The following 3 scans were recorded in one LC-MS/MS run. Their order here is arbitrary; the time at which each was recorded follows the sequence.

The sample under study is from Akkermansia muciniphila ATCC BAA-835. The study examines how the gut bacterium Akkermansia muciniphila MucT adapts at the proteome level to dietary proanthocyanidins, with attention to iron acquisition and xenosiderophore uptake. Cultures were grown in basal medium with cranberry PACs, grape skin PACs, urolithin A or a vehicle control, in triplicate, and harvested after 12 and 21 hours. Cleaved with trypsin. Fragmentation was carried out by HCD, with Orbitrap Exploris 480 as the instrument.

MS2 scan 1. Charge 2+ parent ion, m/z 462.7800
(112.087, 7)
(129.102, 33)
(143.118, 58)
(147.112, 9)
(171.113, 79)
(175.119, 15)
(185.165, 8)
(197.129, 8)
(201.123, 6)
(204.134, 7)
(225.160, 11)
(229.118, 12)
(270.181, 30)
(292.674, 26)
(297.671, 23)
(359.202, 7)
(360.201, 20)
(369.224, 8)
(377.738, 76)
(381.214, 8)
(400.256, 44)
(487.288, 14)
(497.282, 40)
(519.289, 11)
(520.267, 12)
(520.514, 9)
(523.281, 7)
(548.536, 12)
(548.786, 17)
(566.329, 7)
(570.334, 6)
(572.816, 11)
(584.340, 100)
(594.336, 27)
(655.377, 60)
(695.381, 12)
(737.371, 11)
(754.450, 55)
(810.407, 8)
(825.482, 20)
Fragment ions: 129.102 -> y1-H2O | 143.118 -> a2 | 147.112 -> y1 | 171.113 -> b2 | 197.129 -> internal PV | 204.134 -> y2 | 270.181 -> b3 | 292.674 -> y6^2 | 381.214 -> internal PSPV | 400.256 -> y4 | 487.288 -> y5 | 566.329 -> y6-H2O | 584.340 -> y6 | 655.377 -> y7 | 754.450 -> y8 | 825.482 -> y9
Possible peptides: {"VAVAPSPVGK": 0.99}
Recorded at 12.6 min

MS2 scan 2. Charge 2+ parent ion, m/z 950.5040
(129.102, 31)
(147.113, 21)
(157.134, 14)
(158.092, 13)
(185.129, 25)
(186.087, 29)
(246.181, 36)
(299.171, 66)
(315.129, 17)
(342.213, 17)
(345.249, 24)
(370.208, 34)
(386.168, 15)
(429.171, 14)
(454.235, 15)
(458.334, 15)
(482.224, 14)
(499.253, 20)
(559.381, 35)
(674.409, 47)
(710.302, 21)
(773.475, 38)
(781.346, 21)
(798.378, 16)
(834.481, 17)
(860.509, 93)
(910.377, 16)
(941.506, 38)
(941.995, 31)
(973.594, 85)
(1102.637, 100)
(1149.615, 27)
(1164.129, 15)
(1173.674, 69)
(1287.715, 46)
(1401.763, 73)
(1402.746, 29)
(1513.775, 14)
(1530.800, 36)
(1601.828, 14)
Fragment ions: 129.102 -> y1-H2O | 147.113 -> y1 | 157.134 -> a2 | 158.092 -> internal AN-CO | 185.129 -> b2 | 186.087 -> internal AN | 246.181 -> y2 | 299.171 -> b3 | 315.129 -> internal NAE | 342.213 -> a4 | 345.249 -> y3 | 370.208 -> b4 | 386.168 -> internal ANAE | 429.171 -> internal NAEN | 458.334 -> y4 | 482.224 -> b5-NH3 | 499.253 -> b5 | 559.381 -> y5 | 674.409 -> y6 | 773.475 -> y7 | 781.346 -> b8-NH3 | 798.378 -> b8 | 860.509 -> y8 | 941.506 -> precursor-H2O^2 | 941.995 -> precursor-NH3^2 | 973.594 -> y9 | 1102.637 -> y10 | 1173.674 -> y11 | 1287.715 -> y12 | 1401.763 -> y13 | 1513.775 -> y14-NH3 | 1530.800 -> y14 | 1601.828 -> y15
Possible peptides: {"LANAENNAELSVDTLVVK": 0.99}
Recorded at 31.4 min

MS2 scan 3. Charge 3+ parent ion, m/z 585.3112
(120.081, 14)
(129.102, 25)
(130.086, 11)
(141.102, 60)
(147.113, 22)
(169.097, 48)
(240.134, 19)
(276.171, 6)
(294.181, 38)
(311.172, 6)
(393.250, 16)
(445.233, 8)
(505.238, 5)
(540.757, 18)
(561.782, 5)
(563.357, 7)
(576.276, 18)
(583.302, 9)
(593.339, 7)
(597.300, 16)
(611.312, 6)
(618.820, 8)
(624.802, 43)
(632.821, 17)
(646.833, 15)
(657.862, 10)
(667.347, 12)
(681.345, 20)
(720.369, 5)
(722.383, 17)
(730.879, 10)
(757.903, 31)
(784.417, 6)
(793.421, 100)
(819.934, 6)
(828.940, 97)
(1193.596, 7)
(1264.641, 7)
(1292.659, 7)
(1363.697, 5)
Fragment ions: 120.081 -> immonium F | 129.102 -> y1-H2O | 130.086 -> y1-NH3 | 141.102 -> a2 | 147.113 -> y1 | 169.097 -> b2 | 240.134 -> b3 | 276.171 -> y2-H2O | 294.181 -> y2 | 311.172 -> b4 | 393.250 -> y3 | 563.357 -> y5 | 593.339 -> y10^2 | 624.802 -> b12^2 | 657.862 -> y11^2 | 681.345 -> b13^2 | 722.383 -> y12^2 | 730.879 -> b14^2 | 757.903 -> y13^2 | 784.417 -> y14-H2O^2 | 793.421 -> y14^2 | 819.934 -> y15-H2O^2 | 828.940 -> y15^2
Possible peptides: {"PAAAEESLREHGIVFK": 0.99}
Recorded at 34.9 min